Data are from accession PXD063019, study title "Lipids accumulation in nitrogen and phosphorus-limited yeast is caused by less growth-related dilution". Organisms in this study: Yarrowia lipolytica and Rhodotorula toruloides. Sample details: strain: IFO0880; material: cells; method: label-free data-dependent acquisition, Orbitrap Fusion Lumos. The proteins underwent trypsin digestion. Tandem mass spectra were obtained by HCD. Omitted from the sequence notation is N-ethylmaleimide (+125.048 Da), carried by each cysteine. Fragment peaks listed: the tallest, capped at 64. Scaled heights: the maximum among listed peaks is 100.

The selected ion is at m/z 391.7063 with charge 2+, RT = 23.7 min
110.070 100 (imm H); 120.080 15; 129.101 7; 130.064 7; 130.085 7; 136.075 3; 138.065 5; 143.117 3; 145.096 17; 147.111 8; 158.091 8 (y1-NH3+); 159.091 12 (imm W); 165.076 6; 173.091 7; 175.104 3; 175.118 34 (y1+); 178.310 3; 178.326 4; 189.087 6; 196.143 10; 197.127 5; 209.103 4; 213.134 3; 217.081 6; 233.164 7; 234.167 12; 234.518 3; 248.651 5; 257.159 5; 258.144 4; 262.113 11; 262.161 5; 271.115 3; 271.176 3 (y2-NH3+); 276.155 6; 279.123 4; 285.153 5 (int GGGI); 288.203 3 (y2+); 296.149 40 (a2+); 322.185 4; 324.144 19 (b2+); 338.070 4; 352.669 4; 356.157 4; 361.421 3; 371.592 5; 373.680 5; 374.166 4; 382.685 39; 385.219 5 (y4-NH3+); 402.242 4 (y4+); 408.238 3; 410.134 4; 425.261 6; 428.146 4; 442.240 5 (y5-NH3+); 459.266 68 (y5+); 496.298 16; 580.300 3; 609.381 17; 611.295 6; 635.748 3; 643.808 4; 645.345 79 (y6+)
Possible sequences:
  HWGGGIR: confident, 98%
Theoretical neutral mass: 781.3984 Da; Precursor error: -0.4 ppm; Share of listed intensity explained: 54%; Bonds covered: 5 of 6; Residues the ladder does not order: none